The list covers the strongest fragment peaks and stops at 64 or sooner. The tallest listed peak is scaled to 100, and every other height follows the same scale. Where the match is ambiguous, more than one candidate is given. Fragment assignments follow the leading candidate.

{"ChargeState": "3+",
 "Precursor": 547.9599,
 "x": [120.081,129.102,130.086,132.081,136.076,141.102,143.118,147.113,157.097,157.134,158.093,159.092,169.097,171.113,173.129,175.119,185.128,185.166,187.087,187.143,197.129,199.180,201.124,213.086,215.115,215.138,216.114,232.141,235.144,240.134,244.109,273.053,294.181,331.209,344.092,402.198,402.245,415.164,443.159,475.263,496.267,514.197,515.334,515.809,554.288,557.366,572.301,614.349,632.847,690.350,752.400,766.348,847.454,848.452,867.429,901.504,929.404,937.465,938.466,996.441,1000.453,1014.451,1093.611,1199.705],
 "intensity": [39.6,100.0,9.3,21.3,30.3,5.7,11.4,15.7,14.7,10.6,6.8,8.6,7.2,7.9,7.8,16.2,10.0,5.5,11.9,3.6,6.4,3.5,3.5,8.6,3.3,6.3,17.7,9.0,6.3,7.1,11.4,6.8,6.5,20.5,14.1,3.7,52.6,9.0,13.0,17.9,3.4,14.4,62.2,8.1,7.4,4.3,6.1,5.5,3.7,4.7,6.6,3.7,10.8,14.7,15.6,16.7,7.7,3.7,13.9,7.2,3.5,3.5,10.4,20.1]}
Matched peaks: y1 = 175.119, y2 = 232.141, y3 = 331.209, y4 = 402.245, y5 = 515.334, y9 = 901.504, y12 = 1199.705, b2 = 273.053, b3 = 344.092, b4 = 443.159, b5 = 514.197, b10 = 1014.451, y1-NH3 = 158.093, y2-NH3 = 215.115, b10-H2O = 996.441, a4 = 415.164, int. KGDT = 402.198
Putative peptide: C(pyrocam)EAVAVKGDTILAVGR
P(correct): 75%
Could also be: nothing close
Measured neutral mass: 1640.858 Da

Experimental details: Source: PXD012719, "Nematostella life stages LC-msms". Sample organism: Nematostella vectensis. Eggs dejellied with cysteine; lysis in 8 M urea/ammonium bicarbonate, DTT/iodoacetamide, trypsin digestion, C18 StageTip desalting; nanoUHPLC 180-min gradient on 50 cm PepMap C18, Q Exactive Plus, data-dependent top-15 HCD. Proteolytic enzyme: trypsin. Peaks come from MaxQuant's processed lists, in which most multiply charged fragments are given as 1+.